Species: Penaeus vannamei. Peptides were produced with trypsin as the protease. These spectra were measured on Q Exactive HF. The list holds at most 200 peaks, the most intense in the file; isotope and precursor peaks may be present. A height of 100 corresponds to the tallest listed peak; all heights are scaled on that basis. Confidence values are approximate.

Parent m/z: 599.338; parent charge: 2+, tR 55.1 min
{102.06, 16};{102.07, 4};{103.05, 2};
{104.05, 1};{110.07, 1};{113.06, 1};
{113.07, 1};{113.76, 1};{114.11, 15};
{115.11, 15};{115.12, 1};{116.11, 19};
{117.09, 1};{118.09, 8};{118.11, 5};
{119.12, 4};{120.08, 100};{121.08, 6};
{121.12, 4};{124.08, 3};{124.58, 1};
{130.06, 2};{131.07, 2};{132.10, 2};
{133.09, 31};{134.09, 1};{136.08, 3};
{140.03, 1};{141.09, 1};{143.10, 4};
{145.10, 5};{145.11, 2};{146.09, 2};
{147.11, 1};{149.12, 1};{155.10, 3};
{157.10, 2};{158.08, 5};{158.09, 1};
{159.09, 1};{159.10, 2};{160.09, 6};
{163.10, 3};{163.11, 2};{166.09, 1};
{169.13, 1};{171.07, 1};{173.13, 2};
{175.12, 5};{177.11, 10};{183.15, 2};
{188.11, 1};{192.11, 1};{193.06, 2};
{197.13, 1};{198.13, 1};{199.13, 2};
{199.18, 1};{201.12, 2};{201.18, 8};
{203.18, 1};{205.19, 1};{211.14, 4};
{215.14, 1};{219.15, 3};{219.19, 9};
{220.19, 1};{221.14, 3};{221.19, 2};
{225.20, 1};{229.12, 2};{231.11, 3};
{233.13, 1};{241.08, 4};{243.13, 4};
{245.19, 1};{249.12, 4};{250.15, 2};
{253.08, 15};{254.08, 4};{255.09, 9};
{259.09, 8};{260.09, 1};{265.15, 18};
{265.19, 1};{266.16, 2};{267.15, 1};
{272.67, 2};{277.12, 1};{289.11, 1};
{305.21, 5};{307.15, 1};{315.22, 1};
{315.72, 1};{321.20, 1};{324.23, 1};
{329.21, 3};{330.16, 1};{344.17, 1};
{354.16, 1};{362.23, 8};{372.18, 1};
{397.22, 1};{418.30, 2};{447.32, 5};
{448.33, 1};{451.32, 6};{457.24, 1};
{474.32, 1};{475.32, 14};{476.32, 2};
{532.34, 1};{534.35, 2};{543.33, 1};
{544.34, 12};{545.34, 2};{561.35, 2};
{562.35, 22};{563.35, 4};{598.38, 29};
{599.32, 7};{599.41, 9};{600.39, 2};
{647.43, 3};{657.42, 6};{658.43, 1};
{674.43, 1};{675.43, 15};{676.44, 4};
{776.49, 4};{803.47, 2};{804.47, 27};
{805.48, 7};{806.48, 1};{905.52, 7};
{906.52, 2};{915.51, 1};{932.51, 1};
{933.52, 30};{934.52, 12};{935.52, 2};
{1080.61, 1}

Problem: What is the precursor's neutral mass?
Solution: Subtract 1.00728 from the m/z and multiply the result by 2: 1196.661 Da.

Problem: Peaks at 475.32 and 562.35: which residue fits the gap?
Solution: That is a gap of 87.03, so it matches serine (S) (residue mass 87.03).

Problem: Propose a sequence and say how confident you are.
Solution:
1. [iTRAQ8plex]-GLSLEEFV (prob. 99%)

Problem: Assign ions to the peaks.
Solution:
  102.06 imm. E
  114.11 tag reporter
  115.11 tag reporter
  115.12 tag reporter
  116.11 tag reporter
  118.11 tag reporter
  119.12 tag reporter
  121.12 tag reporter
  265.15 y2
  266.16 y2 M+1
  305.21 tag ion
  330.16 SLE internal
  362.23 b1
  372.18 LEE internal
  447.32 a2
  475.32 b2
  476.32 b2 M+1
  534.35 a3
  544.34 b3-H2O
  545.34 b3-H2O M+1
  562.35 b3
  563.35 b3 M+1
  647.43 a4
  657.42 b4-H2O
  658.43 b4-H2O M+1
  675.43 b4
  676.44 b4 M+1
  804.47 b5
  805.48 b5 M+1
  806.48 b5 M+2
  905.52 a6
  906.52 a6 M+1
  915.51 b6-H2O
  933.52 b6
  934.52 b6 M+1
  935.52 b6 M+2

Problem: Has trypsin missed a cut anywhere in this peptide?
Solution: No.

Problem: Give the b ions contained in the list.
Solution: b1, b2, b3, b4, b5 and b6.

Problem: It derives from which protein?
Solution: Putative tyrosine-protein phosphatase non-receptor type 9 (C7M84_020949, A0A3R7LPY3), residues 391 to 398.

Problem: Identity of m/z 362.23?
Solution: At m/z 362.23 the ion is b1, which denotes the first residue (G), charge 1+.